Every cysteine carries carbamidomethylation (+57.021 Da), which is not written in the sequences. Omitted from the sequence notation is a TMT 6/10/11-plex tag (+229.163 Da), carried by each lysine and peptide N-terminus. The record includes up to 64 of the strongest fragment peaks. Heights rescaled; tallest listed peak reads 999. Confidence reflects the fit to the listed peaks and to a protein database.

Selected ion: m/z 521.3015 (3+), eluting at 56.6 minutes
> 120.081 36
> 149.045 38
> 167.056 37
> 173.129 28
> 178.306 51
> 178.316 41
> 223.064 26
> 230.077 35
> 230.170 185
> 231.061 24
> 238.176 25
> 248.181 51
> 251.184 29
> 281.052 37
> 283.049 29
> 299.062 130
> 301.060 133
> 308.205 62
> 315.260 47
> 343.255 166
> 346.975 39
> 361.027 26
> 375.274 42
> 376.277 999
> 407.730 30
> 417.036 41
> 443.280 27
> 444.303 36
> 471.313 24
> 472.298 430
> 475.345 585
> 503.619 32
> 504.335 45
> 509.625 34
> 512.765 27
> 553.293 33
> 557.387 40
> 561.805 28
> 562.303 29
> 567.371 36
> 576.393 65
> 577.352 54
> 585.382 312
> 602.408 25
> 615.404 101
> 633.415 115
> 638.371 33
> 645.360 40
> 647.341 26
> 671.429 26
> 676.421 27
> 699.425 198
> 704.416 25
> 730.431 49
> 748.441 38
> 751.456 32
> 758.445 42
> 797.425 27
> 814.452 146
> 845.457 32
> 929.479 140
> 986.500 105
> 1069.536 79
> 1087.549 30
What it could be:
1) IELNDDGTVK (high, 99%)
Calculated monoisotopic mass: 1560.8765 Da; Precursor error: +4.0 ppm; Cleavages seen: 9 of 9; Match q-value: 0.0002; Residues whose order the peaks leave open: none
Fragment assignments: 376.277 is y1 +K, 475.345 is y2 +V, 238.176 is y2 2+, 576.393 is y3 +T, 633.415 is y4 +G, 748.441 is y5 +D, 343.255 is b1 +I, 472.298 is b2 +E, 585.382 is b3 +L, 699.425 is b4 +N, 814.452 is b5 +D, 929.479 is b6 +D, 986.500 is b7 +G, 1087.549 is b8 +T, 615.404 is y4-H2O, 308.205 is y4-H2O 2+, 730.431 is y5-H2O, 845.457 is y6-H2O, 567.371 is b3-H2O, 797.425 is b5-NH3, 1069.536 is b8-H2O, 315.260 is a1, 444.303 is a2, 557.387 is a3, 671.429 is a4, 230.077 is internal ND, 231.061 is internal DD, 230.170 is intact tag

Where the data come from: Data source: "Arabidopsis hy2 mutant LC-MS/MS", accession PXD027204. The sample material stems from Arabidopsis thaliana. The sample: strain: Col-4; material: seedlings; genotype: wild type; medium: half-strength Murashige and Skoog, 1% sucrose, agar; fraction: 5. Protein digestion was performed with trypsin. Instrument used: Orbitrap Fusion Lumos. Fragmentation used: HCD.